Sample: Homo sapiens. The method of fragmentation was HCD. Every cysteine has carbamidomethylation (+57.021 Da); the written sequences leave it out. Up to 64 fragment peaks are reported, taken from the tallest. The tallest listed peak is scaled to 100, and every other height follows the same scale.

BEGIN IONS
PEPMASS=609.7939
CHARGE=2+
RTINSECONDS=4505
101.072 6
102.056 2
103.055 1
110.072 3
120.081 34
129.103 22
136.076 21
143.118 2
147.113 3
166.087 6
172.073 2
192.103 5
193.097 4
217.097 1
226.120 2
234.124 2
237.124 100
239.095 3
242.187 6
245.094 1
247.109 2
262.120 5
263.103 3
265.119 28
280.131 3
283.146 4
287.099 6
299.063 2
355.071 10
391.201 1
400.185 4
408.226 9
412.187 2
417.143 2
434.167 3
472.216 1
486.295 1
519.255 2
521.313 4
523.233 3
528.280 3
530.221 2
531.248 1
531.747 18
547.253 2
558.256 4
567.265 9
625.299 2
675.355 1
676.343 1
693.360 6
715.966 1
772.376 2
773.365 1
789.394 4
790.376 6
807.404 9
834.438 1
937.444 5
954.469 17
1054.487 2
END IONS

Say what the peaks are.
y1 166.087
y2 280.131
y3 408.226
y4 521.313
y6 693.360
y7 807.404
y8 954.469
b2 265.119
b3 412.187
y2-H2O 262.120
y2-NH3 263.103
y3-NH3 391.201
y6-H2O 675.355
y7-H2O 789.394
y7-NH3 790.376
y8-NH3 937.444
b2-H2O 247.109
a2 237.124
internal NG 172.073
internal LK 242.187
internal NGD 287.099
internal NGDL 400.185
internal FNGD 434.167
imm(F) 120.081
imm(Y) 136.076

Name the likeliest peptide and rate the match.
{"TYFNGDLKNF": "99%"}

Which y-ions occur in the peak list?
y1, y2, y3, y4, y6, y7 and y8.

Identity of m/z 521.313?
What appears at m/z 521.313 is y4, namely the last 4 residues (LKNF), charge 1+.

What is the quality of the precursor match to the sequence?
Referenced to the computed m/z of 609.7931, the error is +1.3 ppm.